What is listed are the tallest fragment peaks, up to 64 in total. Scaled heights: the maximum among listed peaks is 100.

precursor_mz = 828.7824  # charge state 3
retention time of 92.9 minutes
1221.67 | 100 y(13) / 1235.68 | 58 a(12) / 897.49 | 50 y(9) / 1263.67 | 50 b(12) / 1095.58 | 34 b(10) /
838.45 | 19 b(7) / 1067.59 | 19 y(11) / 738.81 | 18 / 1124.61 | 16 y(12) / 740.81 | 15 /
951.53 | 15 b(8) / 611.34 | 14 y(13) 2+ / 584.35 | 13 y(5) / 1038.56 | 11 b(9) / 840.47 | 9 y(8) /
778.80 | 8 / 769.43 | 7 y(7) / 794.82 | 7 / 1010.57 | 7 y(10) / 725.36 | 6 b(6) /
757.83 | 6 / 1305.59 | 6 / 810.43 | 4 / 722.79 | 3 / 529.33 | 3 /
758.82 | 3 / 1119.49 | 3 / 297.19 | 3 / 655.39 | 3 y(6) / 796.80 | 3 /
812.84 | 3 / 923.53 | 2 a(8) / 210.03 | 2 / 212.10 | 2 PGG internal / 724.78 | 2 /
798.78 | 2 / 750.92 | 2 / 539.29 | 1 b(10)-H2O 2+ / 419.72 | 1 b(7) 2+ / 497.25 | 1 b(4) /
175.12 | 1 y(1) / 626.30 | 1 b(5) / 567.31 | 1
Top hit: RPQDEVLLSGPAPGGIGANAPQAIR (confidence 0.99)
Monoisotopic mass: 2483.3245 Da | Precursor error: +0.4 ppm | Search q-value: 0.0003 | Organism: Chlamydomonas reinhardtii | Stretches of unproven order: R1-D4, P11-A12, P21-I24

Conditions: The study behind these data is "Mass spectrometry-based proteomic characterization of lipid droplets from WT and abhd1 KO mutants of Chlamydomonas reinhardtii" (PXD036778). Source species: Chlamydomonas reinhardtii. Sample details: material: isolated lipid droplets; treatment: nitrogen starvation; genotype: wild type. Protease for the digest: trypsin. Note that the instrument was Q Exactive HF.